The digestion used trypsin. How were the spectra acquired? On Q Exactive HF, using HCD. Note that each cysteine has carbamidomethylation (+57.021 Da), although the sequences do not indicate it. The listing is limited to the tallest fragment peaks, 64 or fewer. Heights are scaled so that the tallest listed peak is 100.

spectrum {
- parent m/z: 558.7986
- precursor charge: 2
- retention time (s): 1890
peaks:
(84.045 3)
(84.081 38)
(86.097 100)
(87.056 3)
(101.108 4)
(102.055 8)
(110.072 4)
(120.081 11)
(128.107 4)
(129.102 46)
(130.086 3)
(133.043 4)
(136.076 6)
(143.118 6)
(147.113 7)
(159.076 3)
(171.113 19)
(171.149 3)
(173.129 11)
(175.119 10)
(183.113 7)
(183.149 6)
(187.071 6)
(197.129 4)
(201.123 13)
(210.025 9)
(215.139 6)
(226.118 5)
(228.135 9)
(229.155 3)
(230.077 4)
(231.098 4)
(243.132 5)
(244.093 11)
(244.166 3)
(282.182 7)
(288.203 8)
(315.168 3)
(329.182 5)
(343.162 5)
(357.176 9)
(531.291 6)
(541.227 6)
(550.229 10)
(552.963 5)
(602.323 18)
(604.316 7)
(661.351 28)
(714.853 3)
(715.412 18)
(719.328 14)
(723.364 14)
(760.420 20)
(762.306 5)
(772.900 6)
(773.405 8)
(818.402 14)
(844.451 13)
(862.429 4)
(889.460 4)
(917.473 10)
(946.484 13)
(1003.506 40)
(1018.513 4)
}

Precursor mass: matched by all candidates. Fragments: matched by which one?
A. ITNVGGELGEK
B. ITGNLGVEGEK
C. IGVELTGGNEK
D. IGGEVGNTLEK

Best fit: D
Matched b and y ions: 4 for A, 3 for B, 4 for C and 9 for D.

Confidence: 99%
Marked peaks: 84.045 immonium E-H2O | 84.081 immonium K-NH3 | 86.097 immonium L/I | 87.056 immonium N | 101.108 immonium K | 102.055 immonium E | 129.102 y1-H2O | 130.086 y1-NH3 | 143.118 a2 | 147.113 y1 | 171.113 b2 | 228.135 b3 | 244.093 internal-GGE | 329.182 a4 | 343.162 internal-GGEV | 357.176 b4 | 661.351 y6 | 760.420 y7 | 889.460 y8 | 946.484 y9 | 1003.506 y10